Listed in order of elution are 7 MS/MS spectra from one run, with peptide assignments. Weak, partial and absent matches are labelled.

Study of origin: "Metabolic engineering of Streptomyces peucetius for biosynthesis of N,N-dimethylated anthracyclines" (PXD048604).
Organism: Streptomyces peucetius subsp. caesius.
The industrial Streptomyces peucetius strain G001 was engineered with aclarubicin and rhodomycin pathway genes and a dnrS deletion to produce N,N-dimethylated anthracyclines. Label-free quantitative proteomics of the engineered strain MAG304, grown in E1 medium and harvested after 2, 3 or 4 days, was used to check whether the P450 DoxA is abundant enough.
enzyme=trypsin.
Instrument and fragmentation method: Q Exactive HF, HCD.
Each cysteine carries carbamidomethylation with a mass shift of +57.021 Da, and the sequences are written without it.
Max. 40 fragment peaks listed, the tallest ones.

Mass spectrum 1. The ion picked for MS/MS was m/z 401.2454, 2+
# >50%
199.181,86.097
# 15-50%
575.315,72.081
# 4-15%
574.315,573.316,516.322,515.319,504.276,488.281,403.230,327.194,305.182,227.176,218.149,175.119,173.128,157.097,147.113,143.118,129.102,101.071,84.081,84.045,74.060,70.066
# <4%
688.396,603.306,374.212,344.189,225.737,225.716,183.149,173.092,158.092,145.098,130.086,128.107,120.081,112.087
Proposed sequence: LLATGQAK
Assignment confidence: 0.95
Modified residues: none
Theoretical neutral mass: 800.4756 Da
Error: +0.8 ppm
Bonds covered: 6 of 7
Taxon: Streptomyces peucetius
Explained peaks:
147.113,y1
218.149,y2
403.230,y4
504.276,y5
575.315,y6
688.396,y7
227.176,b2
129.102,y1-H2O
130.086,y1-NH3
199.181,a2
145.098,int. AT-CO
173.092,int. AT
74.060,T immonium
84.045,Q-NH3 immonium
84.081,K-NH3 immonium
86.097,L/I immonium
101.071,Q immonium

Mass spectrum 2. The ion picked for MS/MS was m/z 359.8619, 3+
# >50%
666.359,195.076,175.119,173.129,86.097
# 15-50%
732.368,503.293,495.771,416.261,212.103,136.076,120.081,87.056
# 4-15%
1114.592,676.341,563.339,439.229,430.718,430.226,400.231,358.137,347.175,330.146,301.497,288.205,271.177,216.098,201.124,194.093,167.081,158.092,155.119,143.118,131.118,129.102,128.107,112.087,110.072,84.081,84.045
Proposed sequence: unknown

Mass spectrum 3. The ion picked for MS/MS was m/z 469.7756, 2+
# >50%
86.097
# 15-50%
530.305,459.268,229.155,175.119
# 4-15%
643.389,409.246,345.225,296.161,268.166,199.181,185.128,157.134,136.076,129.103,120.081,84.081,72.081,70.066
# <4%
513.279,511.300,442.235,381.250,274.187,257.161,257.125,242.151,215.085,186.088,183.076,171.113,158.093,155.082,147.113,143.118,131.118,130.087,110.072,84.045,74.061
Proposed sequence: unassigned

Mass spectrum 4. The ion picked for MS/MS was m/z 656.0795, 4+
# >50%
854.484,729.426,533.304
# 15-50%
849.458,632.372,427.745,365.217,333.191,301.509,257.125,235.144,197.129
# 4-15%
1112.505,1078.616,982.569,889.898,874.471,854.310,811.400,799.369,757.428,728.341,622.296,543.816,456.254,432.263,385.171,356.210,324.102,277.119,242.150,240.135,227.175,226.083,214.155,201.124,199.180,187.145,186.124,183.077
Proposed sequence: none found

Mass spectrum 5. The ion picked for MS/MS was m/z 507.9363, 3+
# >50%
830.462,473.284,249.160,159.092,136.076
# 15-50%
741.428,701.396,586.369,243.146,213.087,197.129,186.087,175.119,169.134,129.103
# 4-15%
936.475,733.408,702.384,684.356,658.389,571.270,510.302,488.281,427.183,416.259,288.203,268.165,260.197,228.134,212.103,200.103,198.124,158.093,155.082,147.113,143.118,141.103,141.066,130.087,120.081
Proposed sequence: IYGTAWPSKEELK
Assignment confidence: 0.75
Explained peaks:
147.113,y1
260.197,y2
733.408,y6
830.462,y7
129.103,y1-H2O
130.087,y1-NH3
249.160,a2
571.270,int. PSKEE
684.356,int. PSKEEL
136.076,Y immonium
159.092,W immonium

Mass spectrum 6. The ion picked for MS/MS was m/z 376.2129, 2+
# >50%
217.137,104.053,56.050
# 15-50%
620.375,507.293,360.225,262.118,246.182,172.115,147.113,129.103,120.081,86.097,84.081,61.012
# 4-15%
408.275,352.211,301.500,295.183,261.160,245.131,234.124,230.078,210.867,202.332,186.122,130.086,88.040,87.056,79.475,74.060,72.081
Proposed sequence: unassigned

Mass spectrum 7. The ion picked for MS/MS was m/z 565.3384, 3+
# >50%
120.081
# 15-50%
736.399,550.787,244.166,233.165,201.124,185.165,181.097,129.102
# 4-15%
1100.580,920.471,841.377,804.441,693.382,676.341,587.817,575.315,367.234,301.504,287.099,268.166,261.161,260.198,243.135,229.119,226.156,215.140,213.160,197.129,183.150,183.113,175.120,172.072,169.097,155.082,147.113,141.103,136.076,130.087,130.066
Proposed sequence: not identified